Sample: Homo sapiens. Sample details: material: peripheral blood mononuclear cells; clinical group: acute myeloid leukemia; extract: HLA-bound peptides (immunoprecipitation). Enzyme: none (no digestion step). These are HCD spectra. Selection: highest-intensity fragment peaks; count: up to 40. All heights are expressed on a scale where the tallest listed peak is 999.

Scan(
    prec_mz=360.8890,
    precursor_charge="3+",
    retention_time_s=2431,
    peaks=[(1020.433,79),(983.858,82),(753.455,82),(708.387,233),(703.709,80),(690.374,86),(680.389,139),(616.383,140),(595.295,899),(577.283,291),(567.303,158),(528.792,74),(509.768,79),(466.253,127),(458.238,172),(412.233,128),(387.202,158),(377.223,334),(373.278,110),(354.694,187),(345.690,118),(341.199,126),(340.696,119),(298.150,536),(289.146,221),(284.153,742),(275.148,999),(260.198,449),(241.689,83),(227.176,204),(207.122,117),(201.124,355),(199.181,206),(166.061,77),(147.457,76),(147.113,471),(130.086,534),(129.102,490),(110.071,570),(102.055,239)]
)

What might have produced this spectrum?
ETRAHLLLK, secure

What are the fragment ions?
102.055 → a1
110.071 → immonium H
129.102 → y1-H2O
130.086 → y1-NH3
147.113 → y1
199.181 → LL-CO internal
227.176 → LL internal
260.198 → y2
289.146 → b5-H2O²⁺
298.150 → b5²⁺
345.690 → b6-H2O²⁺
354.694 → b6²⁺
373.278 → y3
387.202 → b3
458.238 → b4
466.253 → TRAH internal
567.303 → a5
577.283 → b5-H2O
595.295 → b5
680.389 → a6
690.374 → b6-H2O
708.387 → b6

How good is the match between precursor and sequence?
The error is 0.0 ppm relative to the theoretical m/z of 360.8890.